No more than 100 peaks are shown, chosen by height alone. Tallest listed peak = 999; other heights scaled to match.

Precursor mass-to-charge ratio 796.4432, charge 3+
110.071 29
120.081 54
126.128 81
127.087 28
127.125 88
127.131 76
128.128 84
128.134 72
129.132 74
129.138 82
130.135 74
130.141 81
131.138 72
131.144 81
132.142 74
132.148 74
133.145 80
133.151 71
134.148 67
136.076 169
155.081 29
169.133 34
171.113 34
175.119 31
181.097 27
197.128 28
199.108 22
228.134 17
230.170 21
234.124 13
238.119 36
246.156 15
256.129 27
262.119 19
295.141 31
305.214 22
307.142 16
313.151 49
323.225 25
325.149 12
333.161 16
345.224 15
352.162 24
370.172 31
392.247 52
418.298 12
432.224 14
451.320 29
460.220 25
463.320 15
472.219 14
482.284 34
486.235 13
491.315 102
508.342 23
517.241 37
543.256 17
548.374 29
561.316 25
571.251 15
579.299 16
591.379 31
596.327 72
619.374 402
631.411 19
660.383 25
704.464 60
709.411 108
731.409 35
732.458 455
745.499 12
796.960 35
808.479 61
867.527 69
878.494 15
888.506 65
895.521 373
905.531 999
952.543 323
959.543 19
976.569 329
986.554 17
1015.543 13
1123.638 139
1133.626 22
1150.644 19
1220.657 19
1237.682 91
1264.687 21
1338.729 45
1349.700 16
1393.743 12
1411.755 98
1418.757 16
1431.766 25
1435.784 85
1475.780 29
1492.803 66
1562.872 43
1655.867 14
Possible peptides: {"(tmtpro)-SVQLYGPTNFAPVINHVAR": 0.99}
Chemical formula: C103[13C]7H172N28[15N]2O29 | Monoisotopic mass: 2386.3082 Da | Intensity explained: 92% | Protein's organism: Rattus norvegicus | Measured neutral mass: 2386.308 Da
Fragment ions: y8 at 905.53 | b4 at 732.46 | b3 at 619.37 | b5 at 895.52 | y9 at 976.57 | b6 at 952.54 | imm. Y at 136.08 | y10 at 1123.64 | y6 at 709.41 | b2 at 491.32 | b10 at 1411.76 | y11 at 1237.68 | reporter at 127.13 | y13 at 1435.78 | reporter at 128.13 | reporter at 129.14 | reporter at 130.14 | reporter at 131.14 | reporter at 126.13 | reporter at 133.15 | reporter at 127.13 | reporter at 130.14 | reporter at 129.13 | reporter at 132.15 | reporter at 132.14 | reporter at 131.14 | reporter at 128.13 | y5 at 596.33 | reporter at 133.15 | a5 at 867.53 | reporter at 134.15 | y14 at 1492.80 | y8-NH3 at 888.51 | y7 at 808.48 | a4 at 704.46 | imm. F at 120.08 | b1 at 392.25 | internal PTN at 313.15 | y12 at 1338.73 | internal GPT-H2O at 238.12 | y4 at 482.28 | internal PV-CO at 169.13 | internal VA at 171.11 | y1 at 175.12 | a3 at 591.38 | internal PTN-H2O at 295.14 | internal GPTN at 370.17 | y14-NH3 at 1475.78 | imm. H at 110.07 | internal GP at 155.08 | internal PV at 197.13 | internal GP-CO at 127.09 | internal PT-H2O at 181.10 | internal GPT at 256.13 | internal PVINHV at 660.38 | internal PTNF at 460.22 | internal PVINH at 561.32 | internal PT at 199.11 | b8-NH3 at 1133.63 | whole tag at 305.21 | b9 at 1264.69 | y9-NH3 at 959.54 | internal NF at 262.12 | y11-NH3 at 1220.66 | b8 at 1150.64 | internal VQ at 228.13 | y13-NH3 at 1418.76 | y5-NH3 at 579.30 | a2 at 463.32 | y3 at 345.22 | y2 at 246.16 | b5-NH3 at 878.49 | y15 at 1655.87 | internal NF-CO at 234.12 | b10-H2O at 1393.74

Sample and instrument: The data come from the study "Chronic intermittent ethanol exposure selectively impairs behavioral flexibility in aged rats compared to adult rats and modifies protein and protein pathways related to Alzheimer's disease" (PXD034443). The sample analysed here came from Rattus norvegicus. The sample: material: hippocampus; time: young adult (8 weeks old at start); tmt mix: ethanol gavage and water gavage rats; fraction: 14. Proteins were proteolysed with trypsin. Data acquired on Q Exactive HF.